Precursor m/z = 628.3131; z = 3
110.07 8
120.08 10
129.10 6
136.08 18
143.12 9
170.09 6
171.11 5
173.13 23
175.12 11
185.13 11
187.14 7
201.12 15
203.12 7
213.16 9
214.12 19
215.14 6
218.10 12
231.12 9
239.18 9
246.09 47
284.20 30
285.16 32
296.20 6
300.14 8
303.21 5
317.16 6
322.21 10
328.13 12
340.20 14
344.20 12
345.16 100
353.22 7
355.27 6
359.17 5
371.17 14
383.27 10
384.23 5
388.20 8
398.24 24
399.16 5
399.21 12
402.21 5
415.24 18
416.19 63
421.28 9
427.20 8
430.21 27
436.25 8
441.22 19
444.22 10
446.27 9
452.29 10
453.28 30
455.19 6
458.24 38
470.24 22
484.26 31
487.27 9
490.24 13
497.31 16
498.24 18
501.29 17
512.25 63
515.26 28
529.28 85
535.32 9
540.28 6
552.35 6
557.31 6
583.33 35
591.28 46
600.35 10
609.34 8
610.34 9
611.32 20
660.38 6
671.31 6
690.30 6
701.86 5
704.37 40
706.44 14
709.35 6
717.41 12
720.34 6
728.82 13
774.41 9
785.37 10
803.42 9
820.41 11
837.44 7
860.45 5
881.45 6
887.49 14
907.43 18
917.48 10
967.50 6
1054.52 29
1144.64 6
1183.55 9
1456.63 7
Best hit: VTLLDGTEFSC[Carbamidomethyl]DLEKR
Confidence in the match: very likely, 90%
PTMs: carbamidomethylation on C11 | Theoretical neutral mass: 1881.9142 Da | Mass error: +1.7 ppm | Explained intensity: 12% | Species: Rattus norvegicus | Residues the ladder does not order: V1-T2, G6-T7, D12-E14
Annotation: imm F 120.08; a2 173.13; y1 175.12; b2 201.12; b3-H2O 296.20; y2 303.21; y3-NH3 415.24; y5 660.38; y11++ 671.31; y12++ 728.82; y13++ 785.37; y6 820.41; y7 907.43; y8 1054.52; y9 1183.55; y12 1456.63

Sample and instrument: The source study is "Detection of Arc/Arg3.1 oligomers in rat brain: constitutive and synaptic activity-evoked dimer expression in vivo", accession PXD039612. Sample species: Rattus norvegicus. Digested with trypsin. Which instrument and fragmentation? Orbitrap Exploris 480 and HCD.